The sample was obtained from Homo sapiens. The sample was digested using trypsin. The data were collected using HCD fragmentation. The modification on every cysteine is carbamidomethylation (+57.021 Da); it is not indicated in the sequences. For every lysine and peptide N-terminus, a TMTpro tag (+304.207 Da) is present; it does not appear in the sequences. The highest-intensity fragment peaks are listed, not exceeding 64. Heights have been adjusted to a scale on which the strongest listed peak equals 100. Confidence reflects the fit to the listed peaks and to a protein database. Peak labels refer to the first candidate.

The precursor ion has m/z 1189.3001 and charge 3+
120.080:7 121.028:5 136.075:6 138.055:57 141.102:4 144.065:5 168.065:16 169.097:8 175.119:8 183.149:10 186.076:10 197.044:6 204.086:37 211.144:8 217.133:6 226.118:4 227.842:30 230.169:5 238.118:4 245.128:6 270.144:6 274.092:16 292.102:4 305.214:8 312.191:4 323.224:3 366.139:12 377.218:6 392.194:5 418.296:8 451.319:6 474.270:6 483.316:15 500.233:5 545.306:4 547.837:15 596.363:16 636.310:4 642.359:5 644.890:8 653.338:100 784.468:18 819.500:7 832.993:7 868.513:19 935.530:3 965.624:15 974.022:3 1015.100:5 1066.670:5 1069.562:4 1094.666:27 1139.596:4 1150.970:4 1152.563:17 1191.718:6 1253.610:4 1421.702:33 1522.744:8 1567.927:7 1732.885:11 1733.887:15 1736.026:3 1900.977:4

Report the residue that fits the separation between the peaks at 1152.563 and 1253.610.
Gap of 101.047 observed, consistent with residue mass 101.048 for threonine (T).

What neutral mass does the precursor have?
Mass (neutral) 3564.878 Da, computed as (m/z − 1.00728) × 3.

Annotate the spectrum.
175.12: y1 +R, 653.34: y5, 1152.56: y10, 1253.61: y11 +T, 1421.70: y13 +PA, 1522.74: y14 +T, 1732.89: y16 +PL, 1900.98: y18 +PA, 418.30: b1 +I, 965.62: b3 +KD, 483.32: b3++, 1094.67: b4 +E, 547.84: b4++, 1191.72: b5 +P, 596.36: b5++, 644.89: b6++ +P, 392.19: y3-NH3, 636.31: y5-NH3, 1567.93: b9-H3PO4, 784.47: b9-H3PO4++, 832.99: b10-H3PO4++, 1736.03: b11-H3PO4, 868.51: b11-H3PO4++, 1066.67: a4, 141.10: int. PA-CO, 169.10: int. PA, 183.15: int. PL-CO, 211.14: int. PL, 217.13: int. PF-CO, 245.13: int. PF, 270.14: int. TPA, 312.19: int. PLT, 500.23: int. PSSLD, 120.08: immonium F, 305.21: whole tag, 1733.89: y16 isotope

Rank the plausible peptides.
IKDEPPPLS(+79.97)PAPLTPATPSSLDPFFSR
Probability: 99%

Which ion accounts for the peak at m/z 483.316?
The peak at m/z 483.316 is b3++: the first 3 residues (IKD), charge 2+.

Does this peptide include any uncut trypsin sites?
1, namely after K2.

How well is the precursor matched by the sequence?
The calculated m/z is 1189.2995, so the error is +0.5 ppm.